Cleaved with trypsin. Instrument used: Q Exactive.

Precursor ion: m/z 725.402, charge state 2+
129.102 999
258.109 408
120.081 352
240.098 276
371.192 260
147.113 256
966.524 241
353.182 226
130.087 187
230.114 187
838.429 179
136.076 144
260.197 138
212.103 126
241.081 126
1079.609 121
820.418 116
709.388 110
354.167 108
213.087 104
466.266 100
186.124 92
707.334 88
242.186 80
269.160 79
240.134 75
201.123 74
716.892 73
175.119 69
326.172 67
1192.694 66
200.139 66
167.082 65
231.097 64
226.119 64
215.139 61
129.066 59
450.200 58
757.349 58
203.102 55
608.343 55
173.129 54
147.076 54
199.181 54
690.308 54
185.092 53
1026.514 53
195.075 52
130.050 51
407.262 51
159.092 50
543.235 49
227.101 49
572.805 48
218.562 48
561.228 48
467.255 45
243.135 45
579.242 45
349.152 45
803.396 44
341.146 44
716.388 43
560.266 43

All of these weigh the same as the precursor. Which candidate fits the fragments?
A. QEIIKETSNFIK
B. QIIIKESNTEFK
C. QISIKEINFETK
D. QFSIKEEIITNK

Selected: A, QEIIKETSNFIK. Matched b and y fragment ions: 11 for A, 1 for B, 1 for C and 1 for D.

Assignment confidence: secure
Annotated peaks: {"imm(F)": 120.081, "y_1-H2O": 129.102, "y_1-NH3": 130.087, "y_1": 147.113, "internal ET-CO": 203.102, "internal ET-H2O": 213.087, "internal EI-CO": 215.139, "a_2": 230.114, "internal ET": 231.097, "b_2-H2O": 240.098, "b_2-NH3": 241.081, "y_2-H2O": 242.186, "internal EI": 243.135, "b_2": 258.109, "y_2": 260.197, "internal SNF": 349.152, "b_3-H2O": 353.182, "b_3-NH3": 354.167, "b_3": 371.192, "y_3": 407.262, "internal TSNF": 450.200, "b_4-H2O": 466.266, "y_5": 608.343, "y_6": 709.388, "p-NH3(2+)": 716.892, "y_7-H2O": 820.418, "y_7": 838.429, "y_8": 966.524, "b_9-NH3": 1026.514, "y_9": 1079.609, "y_10": 1192.694}